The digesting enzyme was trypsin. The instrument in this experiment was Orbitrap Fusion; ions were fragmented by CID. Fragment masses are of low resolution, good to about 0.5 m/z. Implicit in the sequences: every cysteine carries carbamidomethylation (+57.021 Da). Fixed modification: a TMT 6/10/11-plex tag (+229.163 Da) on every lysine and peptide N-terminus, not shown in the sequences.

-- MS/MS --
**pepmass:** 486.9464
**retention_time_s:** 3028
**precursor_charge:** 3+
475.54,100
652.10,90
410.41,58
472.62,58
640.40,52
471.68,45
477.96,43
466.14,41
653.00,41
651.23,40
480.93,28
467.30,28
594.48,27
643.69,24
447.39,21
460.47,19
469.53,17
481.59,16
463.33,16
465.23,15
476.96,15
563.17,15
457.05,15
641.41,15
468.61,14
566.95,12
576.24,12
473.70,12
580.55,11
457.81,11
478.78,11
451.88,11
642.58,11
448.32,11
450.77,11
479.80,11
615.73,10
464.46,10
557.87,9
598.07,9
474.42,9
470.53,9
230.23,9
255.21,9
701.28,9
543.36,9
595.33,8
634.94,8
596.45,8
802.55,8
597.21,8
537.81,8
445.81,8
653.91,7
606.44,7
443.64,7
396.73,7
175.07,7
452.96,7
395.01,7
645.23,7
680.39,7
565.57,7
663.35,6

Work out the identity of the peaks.
175.07 (y1 +R); 543.36 (y5); 640.40 (y6 +P); 477.96 (y9++ +ASR); 576.24 (b4); 663.35 (b5 +S); 410.41 (b6++ +R); 537.81 (b9++ +PAS); 594.48 (b10++ +L); 645.23 (b5-H2O); 641.41 (y6 isotope)

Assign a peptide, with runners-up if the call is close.
TSSASRPASLPR (prob. 0.99)

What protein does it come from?
Cytospin-A (SPECC1L, Q69YQ0), residues 920 to 931.

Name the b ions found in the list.
b4, b5, b6, b9 and b10.

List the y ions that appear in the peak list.
y1, y5, y6 and y9.

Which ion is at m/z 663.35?
The peak at m/z 663.35 is the ion b5, which here means the first 5 residues (TSSAS), charge 1+.